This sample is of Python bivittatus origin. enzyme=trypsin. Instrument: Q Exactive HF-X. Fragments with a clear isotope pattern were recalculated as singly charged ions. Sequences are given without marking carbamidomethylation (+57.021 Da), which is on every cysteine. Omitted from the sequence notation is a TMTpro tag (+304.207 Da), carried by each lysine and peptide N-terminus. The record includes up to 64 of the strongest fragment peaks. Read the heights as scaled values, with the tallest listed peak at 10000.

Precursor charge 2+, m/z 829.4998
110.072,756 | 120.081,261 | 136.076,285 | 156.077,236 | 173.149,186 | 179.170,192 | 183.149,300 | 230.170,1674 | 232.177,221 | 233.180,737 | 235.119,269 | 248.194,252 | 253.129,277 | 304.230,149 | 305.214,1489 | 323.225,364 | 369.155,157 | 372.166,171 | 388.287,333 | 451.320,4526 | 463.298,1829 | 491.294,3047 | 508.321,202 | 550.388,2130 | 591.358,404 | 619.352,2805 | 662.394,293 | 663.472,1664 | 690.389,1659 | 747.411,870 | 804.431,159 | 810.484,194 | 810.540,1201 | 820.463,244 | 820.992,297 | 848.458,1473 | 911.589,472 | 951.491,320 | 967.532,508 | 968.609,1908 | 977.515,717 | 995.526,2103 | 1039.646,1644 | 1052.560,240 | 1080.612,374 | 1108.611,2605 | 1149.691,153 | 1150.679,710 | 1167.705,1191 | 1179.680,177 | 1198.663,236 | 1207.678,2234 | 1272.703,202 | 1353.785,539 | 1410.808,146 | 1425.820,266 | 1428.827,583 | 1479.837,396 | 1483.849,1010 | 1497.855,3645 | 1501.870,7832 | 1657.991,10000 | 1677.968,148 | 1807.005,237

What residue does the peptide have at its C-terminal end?
The residue is lysine (K).

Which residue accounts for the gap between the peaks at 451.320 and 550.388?
The distance between the peaks is 99.068, which fits the residue mass of valine (V), 99.068.

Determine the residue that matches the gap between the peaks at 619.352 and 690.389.
The residue mass of alanine (A) is 71.037, which matches the gap of 71.037.

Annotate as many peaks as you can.
120.081 [F immonium], 305.214 [tag ion], 451.320 [y1], 463.298 [a1], 491.294 [b1], 550.388 [y2], 591.358 [a2], 619.352 [b2], 662.394 [a3], 663.472 [y3], 690.389 [b3], 747.411 [b4], 810.540 [y4], 820.463 [a5], 820.992 [parent-17^2], 848.458 [b5], 911.589 [y5], 967.532 [a6], 968.609 [y6], 977.515 [b6-18], 995.526 [b6], 1039.646 [y7], 1080.612 [a7], 1108.611 [b7], 1149.691 [y8-18], 1150.679 [y8-17], 1167.705 [y8], 1179.680 [a8], 1207.678 [b8], 1657.991 [parent]

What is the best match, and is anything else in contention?
WQAGTFLVK
Posterior probability: 99%

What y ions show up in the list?
y1, y2, y3, y4, y5, y6, y7 and y8.

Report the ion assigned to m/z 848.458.
m/z 848.458 is identified as b5, representing the first 5 residues (WQAGT), charge 1+.

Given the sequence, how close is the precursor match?
That is an error of +0.1 ppm, since the calculated m/z is 829.4997.

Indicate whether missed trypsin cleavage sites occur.
No.